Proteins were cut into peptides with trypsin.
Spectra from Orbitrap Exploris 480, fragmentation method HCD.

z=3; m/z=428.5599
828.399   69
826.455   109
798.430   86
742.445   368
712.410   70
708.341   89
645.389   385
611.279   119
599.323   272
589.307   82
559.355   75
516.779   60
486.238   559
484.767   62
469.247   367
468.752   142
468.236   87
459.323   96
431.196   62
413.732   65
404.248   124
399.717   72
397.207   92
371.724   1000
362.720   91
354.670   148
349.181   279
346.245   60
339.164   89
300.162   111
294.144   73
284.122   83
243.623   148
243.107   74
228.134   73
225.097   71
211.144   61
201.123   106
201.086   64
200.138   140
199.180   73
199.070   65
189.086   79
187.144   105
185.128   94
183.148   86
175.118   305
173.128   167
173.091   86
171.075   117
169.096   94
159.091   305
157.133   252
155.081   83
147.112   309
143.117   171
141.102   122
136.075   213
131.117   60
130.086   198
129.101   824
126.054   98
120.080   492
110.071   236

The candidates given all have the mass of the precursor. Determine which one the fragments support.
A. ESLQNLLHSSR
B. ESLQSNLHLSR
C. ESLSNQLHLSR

A
Matching the b and y ions to the spectrum gives 10 for A, 3 for B and 1 for C.

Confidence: firm
Peak labels: [(175.118, "y1"), (349.181, "y3"), (486.238, "y4"), (243.623, "y4++"), (599.323, "y5"), (300.162, "y5++"), (712.410, "y6"), (826.455, "y7"), (413.732, "y7++"), (798.430, "b7"), (468.752, "y8-H2O++"), (469.247, "y8-NH3++"), (199.070, "b2-H2O"), (189.086, "a2"), (110.071, "Imm-H")]